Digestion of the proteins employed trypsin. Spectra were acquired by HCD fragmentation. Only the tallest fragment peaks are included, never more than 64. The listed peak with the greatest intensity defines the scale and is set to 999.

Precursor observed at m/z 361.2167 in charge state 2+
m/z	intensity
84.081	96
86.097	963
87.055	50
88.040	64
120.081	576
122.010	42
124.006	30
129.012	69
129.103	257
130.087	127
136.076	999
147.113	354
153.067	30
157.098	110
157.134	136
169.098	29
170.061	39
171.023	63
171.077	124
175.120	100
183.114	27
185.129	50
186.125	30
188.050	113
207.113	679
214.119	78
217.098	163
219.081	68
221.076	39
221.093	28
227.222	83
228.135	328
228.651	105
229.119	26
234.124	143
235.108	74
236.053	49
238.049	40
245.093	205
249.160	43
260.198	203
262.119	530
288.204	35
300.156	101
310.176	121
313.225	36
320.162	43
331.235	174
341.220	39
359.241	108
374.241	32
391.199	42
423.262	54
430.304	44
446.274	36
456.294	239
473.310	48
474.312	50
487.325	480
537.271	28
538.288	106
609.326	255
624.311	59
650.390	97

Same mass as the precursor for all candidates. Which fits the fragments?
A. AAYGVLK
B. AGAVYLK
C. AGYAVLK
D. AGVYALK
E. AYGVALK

The peptide is AYGVALK (E). Matches (b and y ions) = 3 for A, 4 for B, 4 for C, 6 for D and 8 for E.

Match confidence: very high
Explained peaks:
136.076 → Y immonium
86.097 → L/I immonium
207.113 → a2
487.325 → y5
147.113 → y1
228.135 → int GVA
129.103 → y1-H2O
260.198 → y2
331.235 → y3
217.098 → b2-H2O
157.134 → int AL-CO
130.087 → y1-NH3
157.098 → int GV
650.390 → y6
84.081 → K-NH3 immonium
235.108 → b2
185.129 → int AL
430.304 → y4
320.162 → int YGV
391.199 → b4
341.220 → int GVAL
313.225 → y3-H2O
221.093 → int YG